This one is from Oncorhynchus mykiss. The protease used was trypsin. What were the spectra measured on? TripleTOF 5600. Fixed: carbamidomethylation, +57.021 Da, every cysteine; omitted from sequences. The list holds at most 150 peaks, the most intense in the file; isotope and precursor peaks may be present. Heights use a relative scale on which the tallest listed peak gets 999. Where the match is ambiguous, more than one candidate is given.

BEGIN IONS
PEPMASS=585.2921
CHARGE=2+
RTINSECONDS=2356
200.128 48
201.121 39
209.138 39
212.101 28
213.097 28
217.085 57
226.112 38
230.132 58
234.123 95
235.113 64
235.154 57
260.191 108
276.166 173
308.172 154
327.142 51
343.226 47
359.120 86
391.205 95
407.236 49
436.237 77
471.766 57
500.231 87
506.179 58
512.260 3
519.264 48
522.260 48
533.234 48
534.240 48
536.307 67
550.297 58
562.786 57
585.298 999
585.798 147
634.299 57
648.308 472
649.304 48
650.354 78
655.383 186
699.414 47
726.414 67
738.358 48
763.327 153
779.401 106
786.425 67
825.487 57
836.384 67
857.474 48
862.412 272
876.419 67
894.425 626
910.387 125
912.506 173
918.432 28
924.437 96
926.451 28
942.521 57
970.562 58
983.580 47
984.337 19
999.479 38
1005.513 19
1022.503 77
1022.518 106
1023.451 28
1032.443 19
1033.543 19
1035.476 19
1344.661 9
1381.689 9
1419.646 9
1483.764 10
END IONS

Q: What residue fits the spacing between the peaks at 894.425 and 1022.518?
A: Between the peaks lies a gap of 128.093, matching lysine (K), for which the residue mass is 128.095.

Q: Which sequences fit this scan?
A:
1. FKDENFELK	98%

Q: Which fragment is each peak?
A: 536.307: y4, 650.354: y5, 779.401: y6, 894.425: y7, 1022.518: y8, 276.166: b2, 391.205: b3, 910.387: b7, 876.419: y7-18, 763.327: b6-18, 585.298: precursor^2, 359.120: DEN internal, 585.798: precursor^2 M+1

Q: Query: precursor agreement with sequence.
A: Taking 585.2955 as the calculated m/z, the error equals -5.8 ppm.